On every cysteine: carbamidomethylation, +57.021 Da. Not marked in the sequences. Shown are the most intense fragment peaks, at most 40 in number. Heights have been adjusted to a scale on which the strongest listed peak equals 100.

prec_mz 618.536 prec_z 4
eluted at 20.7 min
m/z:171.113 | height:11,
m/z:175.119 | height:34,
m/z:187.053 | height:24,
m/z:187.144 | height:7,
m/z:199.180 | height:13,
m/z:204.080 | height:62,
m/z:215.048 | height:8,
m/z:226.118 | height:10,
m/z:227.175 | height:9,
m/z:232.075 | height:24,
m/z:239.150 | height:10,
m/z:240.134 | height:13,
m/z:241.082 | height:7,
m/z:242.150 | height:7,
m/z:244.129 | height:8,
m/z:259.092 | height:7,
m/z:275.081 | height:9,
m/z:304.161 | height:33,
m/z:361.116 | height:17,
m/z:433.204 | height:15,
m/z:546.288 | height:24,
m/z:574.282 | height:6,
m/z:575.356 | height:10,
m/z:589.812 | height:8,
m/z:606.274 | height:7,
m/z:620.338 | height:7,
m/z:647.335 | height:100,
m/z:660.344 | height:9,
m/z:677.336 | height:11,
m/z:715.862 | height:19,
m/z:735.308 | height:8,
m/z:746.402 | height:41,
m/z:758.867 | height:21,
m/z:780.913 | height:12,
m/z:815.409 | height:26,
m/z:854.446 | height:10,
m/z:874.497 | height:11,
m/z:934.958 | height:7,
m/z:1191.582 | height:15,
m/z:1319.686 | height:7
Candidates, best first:
#1 CAEENCFIQKSDDKVTLEER, probability 0.99
Monoisotopic mass: 2470.1104 Da; Share of listed intensity explained: 69%; Bond coverage: 13 of 19; Protein match: Complement C3 (C3, P01024); Residues: 1513-1532; Measured neutral mass: 2470.115 Da; Order not fixed by the main ion series: C1-A2, E4-C6, I8-Q9, S11-D13
Ion assignments:
175.119  y1+
304.161  y2+
433.204  y3+
546.288  y4+
647.335  y5+
746.402  y6+
874.497  y7+
1191.582  y10+
1319.686  y11+
660.344  y11++
780.913  y13++
854.446  y14++
232.075  b2+
361.116  b3+
715.862  y12-NH3++
204.080  a2+
241.082  internal-EE-H2O
242.150  internal-IQ
244.129  internal-DK
259.092  internal-EE
275.081  internal-NC

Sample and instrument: Derived from Homo sapiens. Proteins were digested with trypsin. Fragmentation method: HCD.